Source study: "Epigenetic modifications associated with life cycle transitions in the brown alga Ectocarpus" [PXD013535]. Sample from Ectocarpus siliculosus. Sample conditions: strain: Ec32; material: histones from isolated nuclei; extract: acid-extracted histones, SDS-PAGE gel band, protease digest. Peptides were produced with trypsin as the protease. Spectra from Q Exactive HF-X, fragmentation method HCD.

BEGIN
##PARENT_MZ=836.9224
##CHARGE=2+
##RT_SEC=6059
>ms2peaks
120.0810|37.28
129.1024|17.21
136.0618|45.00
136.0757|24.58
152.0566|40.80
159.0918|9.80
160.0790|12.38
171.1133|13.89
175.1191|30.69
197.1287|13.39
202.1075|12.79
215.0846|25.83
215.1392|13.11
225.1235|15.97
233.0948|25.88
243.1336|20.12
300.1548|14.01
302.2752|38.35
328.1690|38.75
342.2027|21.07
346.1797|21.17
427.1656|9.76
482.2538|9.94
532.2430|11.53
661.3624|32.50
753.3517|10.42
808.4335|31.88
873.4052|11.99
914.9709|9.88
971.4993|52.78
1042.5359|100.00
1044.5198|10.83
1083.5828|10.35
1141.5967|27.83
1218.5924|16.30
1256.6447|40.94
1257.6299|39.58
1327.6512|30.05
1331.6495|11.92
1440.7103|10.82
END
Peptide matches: {"MTLADVAYFPFLER": "99%"}
PTMs: none; Formula: C79H117N17O21S; Monoisotopic mass: 1671.8331 Da; Error: -1.7 ppm; Bond coverage: 9 of 13; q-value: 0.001; Neutral mass: 1671.830 Da; Order not fixed by the main ion series: M1-T2, P10-E13
Peaks accounted for: 1042.5359 y8; 971.4993 y7; 1256.6447 y10; 328.1690 b3-H2O; 120.0810 immonium F; 661.3624 y5; 808.4335 y6; 175.1191 y1; 1327.6512 y11; 1141.5967 y9; 233.0948 b2; 215.0846 b2-H2O; 136.0757 immonium Y; 346.1797 b3; 243.1336 int(LE); 225.1235 int(LE-H2O); 300.1548 int(LAD); 171.1133 int(VA); 197.1287 int(TL-H2O); 215.1392 int(TL); 532.2430 b5